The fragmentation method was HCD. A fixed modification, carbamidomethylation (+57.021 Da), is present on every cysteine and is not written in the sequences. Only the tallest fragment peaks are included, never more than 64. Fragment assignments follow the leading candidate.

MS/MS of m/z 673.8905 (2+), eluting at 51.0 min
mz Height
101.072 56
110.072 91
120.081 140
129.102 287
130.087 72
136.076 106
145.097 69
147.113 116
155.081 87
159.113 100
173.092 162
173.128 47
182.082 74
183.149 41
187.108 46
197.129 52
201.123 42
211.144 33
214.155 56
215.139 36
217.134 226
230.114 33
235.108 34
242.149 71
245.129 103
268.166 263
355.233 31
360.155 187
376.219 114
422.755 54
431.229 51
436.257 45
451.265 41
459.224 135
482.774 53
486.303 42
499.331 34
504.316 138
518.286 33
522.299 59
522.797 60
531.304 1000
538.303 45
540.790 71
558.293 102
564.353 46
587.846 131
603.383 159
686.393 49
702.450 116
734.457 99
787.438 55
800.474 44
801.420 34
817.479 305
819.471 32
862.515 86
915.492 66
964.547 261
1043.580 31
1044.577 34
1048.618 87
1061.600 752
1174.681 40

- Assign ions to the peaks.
  y1 147.113, y3 376.219, y4 504.316, y5 603.383, y6 702.450, y7 817.479, y8 964.547, y8 2+ 482.774, y9 1061.600, y9 2+ 531.304, y10 1174.681, y10 2+ 587.846, b2 173.092, y1-H2O 129.102, y1-NH3 130.087, y4-H2O 486.303, y9-H2O 1043.580, y9-NH3 1044.577, y9-H2O 2+ 522.299, b2-H2O 155.081, b3-H2O 268.166, a2 145.097, int. LP-CO 183.149, int. TL-H2O 197.129, int. LP 211.144, int. TL 215.139, int. PF-CO 217.134, int. TQ 230.114, int. PF 245.129, int. PFD 360.155, int. PFDV 459.224, int. PFDVV 558.293, int. PFDVVK 686.393, imm Q 101.072, imm F 120.081, y9-H2O 2+ isotope 522.797

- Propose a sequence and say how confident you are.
  ATLPFDVVKTQK (prob. 99%)

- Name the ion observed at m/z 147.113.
  That peak, m/z 147.113, is y1: the last residue (K), charge 1+.

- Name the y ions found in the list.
  y1, y3, y4, y5, y6, y7, y8, y9 and y10.

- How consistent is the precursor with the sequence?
  Against the calculated m/z of 673.8876, the error is +4.4 ppm.

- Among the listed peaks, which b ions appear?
  b2.